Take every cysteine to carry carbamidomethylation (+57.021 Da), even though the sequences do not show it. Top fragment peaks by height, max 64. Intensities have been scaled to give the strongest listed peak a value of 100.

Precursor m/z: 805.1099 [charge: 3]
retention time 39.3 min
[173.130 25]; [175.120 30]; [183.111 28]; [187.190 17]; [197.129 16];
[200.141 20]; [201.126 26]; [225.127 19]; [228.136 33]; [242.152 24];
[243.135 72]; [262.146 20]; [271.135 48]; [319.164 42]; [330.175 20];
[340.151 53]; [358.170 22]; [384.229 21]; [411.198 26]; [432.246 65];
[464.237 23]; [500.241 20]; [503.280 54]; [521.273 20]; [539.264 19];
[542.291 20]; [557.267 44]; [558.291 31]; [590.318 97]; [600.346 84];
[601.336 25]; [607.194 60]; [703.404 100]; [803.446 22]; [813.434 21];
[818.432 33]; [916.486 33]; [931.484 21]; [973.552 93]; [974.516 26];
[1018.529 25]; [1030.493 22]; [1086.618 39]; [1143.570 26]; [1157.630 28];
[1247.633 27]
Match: AKEGISINCGLLALGNVISALGDK
Match confidence: 90%
Modified residues: only the fixed ones
Elemental formula: C104H181N29O34S
Theoretical neutral mass: 2412.3046 Da
Precursor mass error: +1.3 ppm
Explained intensity: 34%
Backbone bonds with an ion: 11 of 23
Protein's organism: Mus musculus
Observed mass: 2412.308 Da
Residues the ladder does not order: A1-K2, E3-N8, C9-G10, L14-V17, G22-K24
Matched peaks:
b2-NH3 183.111
b2 200.141
ALG internal 242.152
y3 319.164
y4 432.246
y5 503.280
y6 590.318
y7 703.404
b8 813.434
b10 1030.493
y11 1086.618
b11 1143.570
y12 1157.630

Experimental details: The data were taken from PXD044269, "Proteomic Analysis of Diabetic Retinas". organism=Mus musculus. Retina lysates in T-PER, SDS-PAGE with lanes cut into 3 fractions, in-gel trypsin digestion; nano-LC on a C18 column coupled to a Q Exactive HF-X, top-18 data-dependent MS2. The sample: strain: C57BL/6J; material: retina; extract: global proteome (no glycan enrichment). Cleavage enzyme: trypsin.